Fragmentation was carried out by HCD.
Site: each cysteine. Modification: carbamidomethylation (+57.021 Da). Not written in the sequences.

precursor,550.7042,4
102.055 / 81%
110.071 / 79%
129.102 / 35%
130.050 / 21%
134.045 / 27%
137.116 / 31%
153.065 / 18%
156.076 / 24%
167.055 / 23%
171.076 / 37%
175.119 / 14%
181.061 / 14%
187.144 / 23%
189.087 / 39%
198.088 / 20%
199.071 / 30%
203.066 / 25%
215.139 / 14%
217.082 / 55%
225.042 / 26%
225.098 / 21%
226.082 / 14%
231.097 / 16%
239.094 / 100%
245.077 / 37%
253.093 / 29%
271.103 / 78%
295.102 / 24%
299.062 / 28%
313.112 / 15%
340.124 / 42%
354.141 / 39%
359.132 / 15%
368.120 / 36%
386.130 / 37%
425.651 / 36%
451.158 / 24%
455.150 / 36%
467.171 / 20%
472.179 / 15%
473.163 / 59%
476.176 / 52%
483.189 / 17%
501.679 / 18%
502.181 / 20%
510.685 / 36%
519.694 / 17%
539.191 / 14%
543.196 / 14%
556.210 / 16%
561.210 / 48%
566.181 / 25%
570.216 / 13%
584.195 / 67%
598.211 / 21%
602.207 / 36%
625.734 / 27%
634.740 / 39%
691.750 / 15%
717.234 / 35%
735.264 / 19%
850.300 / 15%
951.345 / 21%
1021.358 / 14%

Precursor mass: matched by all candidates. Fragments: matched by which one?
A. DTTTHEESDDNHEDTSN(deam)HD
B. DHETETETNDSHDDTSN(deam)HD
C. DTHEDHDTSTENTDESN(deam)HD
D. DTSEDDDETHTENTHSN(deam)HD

It is C, DTHEDHDTSTENTDESN(deam)HD.

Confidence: confident, 99%
Fragment matches: 102.055 = imm(E), 110.071 = imm(H), 271.103 = y2, 584.195 = y5-18, 473.163 = y4, 217.082 = b2, 476.176 = b8(2+), 561.210 = b10-18(2+), 340.124 = int SN(deam)H, 189.087 = a2, 354.141 = b3, 634.740 = b11(2+), 386.130 = y3, 245.077 = int ED, 455.150 = y4-18, 368.120 = y3-18, 602.207 = y5, 510.685 = b9-18(2+), 425.651 = b7(2+), 717.234 = y6, 199.071 = b2-18, 253.093 = y2-18, 134.045 = y1, 625.734 = b11-18(2+), 203.066 = int SN(deam), 951.345 = b8, 598.211 = b5, 467.171 = b8-18(2+), 735.264 = b6, 519.694 = b9(2+), 483.189 = b4, 231.097 = int TE, 359.132 = b6-18(2+), 691.750 = b12(2+), 850.300 = b7, 570.216 = b10(2+)